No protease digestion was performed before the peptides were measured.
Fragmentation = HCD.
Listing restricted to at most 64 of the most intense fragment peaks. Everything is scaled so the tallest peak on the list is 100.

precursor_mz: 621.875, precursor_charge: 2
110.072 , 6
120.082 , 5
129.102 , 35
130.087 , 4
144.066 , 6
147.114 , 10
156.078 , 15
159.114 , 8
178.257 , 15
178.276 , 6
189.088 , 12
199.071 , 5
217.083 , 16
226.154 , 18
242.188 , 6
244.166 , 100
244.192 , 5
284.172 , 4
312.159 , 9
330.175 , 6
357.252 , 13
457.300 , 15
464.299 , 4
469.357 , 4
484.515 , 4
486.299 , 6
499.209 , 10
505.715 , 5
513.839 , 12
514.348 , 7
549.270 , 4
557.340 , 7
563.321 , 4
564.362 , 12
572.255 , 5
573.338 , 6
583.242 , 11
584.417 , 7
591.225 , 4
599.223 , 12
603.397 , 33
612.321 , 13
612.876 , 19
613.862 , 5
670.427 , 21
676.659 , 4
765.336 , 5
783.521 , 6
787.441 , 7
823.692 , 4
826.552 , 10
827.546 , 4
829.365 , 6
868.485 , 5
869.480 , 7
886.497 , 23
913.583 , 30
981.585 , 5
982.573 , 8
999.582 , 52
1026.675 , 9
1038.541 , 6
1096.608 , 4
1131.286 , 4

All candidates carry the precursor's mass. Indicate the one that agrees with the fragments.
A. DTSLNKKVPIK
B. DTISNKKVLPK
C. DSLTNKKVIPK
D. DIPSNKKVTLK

The peptide is DTISNKKVLPK (B). Matches among the b and y ions: 11 for A, 15 for B, 11 for C and 2 for D.

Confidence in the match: 99%
Peak annotations: 147.114 is y1; 244.166 is y2; 357.252 is y3; 584.417 is y5; 826.552 is y7; 913.583 is y8; 457.300 is y8^2+; 1026.675 is y9; 513.839 is y9^2+; 564.362 is y10^2+; 217.083 is b2; 330.175 is b6^2+; 787.441 is b7; 886.497 is b8; 999.582 is b9; 129.102 is y1-18; 130.087 is y1-17; 226.154 is y2-18; 199.071 is b2-18; 312.159 is b3-18; 868.485 is b8-18; 869.480 is b8-17; 981.585 is b9-18; 982.573 is b9-17; 189.088 is a2; 612.876 is precursor-18^2+